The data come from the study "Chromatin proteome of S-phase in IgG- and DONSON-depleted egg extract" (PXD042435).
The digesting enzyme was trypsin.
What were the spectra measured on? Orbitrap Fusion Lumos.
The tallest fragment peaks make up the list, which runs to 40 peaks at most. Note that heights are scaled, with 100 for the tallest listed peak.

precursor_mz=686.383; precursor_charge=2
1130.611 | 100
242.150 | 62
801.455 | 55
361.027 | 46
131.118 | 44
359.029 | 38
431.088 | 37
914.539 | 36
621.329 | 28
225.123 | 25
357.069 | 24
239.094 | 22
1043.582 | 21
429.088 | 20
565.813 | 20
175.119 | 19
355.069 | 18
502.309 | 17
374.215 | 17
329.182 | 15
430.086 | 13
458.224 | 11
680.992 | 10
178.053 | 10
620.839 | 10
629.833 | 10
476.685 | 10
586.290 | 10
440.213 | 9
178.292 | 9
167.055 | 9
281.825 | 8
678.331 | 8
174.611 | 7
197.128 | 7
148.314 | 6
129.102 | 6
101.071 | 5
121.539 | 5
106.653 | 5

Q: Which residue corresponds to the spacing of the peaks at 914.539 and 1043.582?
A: Between the peaks lies a gap of 129.043, matching glutamate (E), for which the residue mass is 129.043.

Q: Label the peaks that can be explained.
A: Q immonium at 101.071, y1 at 175.119, b2-17 at 225.123, b2 at 242.150, b3 at 329.182, y3 at 374.215, b4-18 at 440.213, b4 at 458.224, y4 at 502.309, y10^2 at 565.813, y11-18^2 at 620.839, y11-17^2 at 621.329, y11^2 at 629.833, y7 at 801.455, y8 at 914.539, y9 at 1043.582, y10 at 1130.611

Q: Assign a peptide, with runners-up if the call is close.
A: LQSEIDALKAQR
Assignment confidence: very strong, 99%

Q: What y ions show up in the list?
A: y1, y3, y4, y7, y8, y9, y10 and y11.

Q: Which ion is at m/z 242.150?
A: m/z 242.150 is identified as b2, representing the first 2 residues (LQ), charge 1+.

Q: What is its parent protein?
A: Keratin, type II cytoskeletal 8 (P08776), residues 325 to 336; it is shared, with other genes numbering 2.

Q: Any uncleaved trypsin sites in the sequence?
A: Yes, 1; the enzyme did not cut after K9.